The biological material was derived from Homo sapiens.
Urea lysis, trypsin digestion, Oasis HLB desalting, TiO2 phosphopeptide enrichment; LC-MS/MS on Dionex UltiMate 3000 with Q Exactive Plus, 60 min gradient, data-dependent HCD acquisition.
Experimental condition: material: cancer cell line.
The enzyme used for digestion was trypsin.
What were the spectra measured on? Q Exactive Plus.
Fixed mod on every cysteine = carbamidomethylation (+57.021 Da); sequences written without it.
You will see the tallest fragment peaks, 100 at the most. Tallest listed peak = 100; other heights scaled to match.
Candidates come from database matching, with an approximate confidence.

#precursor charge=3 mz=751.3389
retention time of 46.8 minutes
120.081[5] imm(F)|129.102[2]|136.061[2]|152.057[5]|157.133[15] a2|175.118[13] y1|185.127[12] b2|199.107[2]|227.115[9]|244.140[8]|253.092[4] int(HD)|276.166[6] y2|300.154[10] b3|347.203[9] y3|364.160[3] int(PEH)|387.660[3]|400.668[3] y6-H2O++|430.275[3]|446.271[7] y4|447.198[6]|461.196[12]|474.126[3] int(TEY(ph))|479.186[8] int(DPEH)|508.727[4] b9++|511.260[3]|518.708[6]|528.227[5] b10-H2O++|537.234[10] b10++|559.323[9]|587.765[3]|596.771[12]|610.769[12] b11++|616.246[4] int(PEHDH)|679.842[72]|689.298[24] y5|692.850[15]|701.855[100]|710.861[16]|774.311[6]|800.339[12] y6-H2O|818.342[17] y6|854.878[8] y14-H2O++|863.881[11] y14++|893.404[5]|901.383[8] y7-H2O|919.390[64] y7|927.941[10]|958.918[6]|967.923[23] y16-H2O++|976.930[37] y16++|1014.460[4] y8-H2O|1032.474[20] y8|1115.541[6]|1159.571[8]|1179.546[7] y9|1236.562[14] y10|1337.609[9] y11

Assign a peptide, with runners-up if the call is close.
IADPEHDHTGFLTEY(ph)VATR, probability 0.99

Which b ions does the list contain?
b2, b3, b9, b10 and b11.

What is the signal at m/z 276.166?
m/z 276.166, ion y2, the last 2 residues (TR), charge 1+.

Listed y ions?
y1, y2, y3, y4, y5, y6, y7, y8, y9, y10, y11, y14 and y16.